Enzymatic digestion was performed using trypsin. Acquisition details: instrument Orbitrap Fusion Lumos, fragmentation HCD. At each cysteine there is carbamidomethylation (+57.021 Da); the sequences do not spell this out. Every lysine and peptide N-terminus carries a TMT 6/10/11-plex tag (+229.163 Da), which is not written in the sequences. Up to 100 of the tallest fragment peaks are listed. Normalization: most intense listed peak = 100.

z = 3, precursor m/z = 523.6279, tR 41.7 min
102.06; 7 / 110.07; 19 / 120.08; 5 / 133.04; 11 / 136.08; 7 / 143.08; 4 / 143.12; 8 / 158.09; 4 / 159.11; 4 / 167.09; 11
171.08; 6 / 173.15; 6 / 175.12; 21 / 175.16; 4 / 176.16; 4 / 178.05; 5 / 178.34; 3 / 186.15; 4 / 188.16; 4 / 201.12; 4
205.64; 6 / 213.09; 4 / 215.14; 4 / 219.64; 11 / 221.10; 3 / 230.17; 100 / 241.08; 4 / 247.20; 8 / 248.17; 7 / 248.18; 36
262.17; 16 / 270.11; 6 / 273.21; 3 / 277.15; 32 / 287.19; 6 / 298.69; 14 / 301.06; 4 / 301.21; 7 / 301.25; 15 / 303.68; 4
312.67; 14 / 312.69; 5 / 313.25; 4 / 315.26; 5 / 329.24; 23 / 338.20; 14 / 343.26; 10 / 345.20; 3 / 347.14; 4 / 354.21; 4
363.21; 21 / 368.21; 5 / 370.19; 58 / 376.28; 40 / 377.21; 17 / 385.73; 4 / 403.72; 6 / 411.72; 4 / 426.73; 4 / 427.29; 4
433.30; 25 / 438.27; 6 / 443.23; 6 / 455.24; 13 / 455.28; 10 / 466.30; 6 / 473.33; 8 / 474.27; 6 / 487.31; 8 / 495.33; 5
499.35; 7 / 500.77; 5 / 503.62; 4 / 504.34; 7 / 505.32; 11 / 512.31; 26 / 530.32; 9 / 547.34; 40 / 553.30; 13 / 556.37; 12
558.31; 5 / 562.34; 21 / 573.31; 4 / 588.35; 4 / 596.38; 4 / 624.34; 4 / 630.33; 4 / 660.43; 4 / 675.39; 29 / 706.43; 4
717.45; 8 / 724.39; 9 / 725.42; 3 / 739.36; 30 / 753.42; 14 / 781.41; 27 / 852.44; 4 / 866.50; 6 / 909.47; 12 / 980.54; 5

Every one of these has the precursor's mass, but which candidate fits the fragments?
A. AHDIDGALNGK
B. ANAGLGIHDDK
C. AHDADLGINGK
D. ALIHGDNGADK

C fits best. Number of matched b and y ions: 12 for A, 2 for B, 18 for C and 3 for D.

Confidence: 90%
Annotation: intact tag (230.17), b5^2+ (370.19), y3 (547.34), y1 (376.28), b3^2+ (277.15), b5 (739.36), y2 (433.30), imm. H (110.07), b4^2+ (312.67), b3 (553.30), b7^2+ (455.24), b7 (909.47), b2^2+ (219.64), y3-NH3 (530.32), y5 (717.45), b1 (301.21), b2 (438.27), b4 (624.34), b6 (852.44), b6^2+ (426.73), y4 (660.43), a1 (273.21)